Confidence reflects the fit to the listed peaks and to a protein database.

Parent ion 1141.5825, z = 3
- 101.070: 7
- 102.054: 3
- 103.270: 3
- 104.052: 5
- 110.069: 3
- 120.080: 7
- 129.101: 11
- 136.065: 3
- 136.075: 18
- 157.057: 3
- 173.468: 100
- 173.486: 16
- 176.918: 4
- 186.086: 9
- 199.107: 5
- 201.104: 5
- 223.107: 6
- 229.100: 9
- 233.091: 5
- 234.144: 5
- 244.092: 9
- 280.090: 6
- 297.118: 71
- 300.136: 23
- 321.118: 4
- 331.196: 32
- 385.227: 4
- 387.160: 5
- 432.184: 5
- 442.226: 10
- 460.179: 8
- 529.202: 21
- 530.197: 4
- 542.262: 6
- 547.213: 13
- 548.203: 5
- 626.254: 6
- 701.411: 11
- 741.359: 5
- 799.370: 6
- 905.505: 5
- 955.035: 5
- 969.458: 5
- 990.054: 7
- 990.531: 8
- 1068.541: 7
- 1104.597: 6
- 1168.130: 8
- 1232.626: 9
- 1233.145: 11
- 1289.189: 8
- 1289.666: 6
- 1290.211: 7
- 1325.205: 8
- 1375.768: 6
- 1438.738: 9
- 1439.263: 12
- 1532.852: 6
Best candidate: (-17.03)-QGQYSPMAIEEQVAVIYAGVRGYLDKLEPSK, 90%
Mods: cyclisation to pyroglutamate on the N-terminus | Monoisotopic mass: 3421.7228 Da | Precursor error: +0.8 ppm | Bonds covered: 10 of 30 | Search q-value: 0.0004 | From protein: ATP synthase F(1) complex subunit alpha, mitochondrial (ATP5F1A, P25705) | Species: Homo sapiens | Order not fixed by the main ion series: Q1-Q3, P6-A8, I9-E10, E11-V13, A14-Y17, A18-D25, K26-E28, S30-K31
Assigned peaks:
- immonium Q, 101.07
- immonium E, 102.05
- immonium M, 104.05
- y1-H2O, 129.10
- immonium Y, 136.08
- GQ internal, 186.09
- PM-CO internal, 201.10
- PM internal, 229.10
- y2, 234.14
- b3-NH3, 280.09
- b3, 297.12
- PMA internal, 300.14
- y3, 331.20
- a4, 432.18
- y4-H2O, 442.23
- b4, 460.18
- b5-H2O, 529.20
- PMAIE internal, 542.26
- b5, 547.21
- b6-H2O, 626.25
- y6, 701.41
- y18(2+), 990.05
- y21(2+), 1168.13
- y23(2+), 1289.19
- y26(2+), 1438.74
- y14, 1532.85

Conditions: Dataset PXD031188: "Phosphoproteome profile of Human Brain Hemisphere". The origin of the sample is Homo sapiens. The proteins underwent trypsin digestion. Run on Orbitrap Fusion, fragmented with HCD.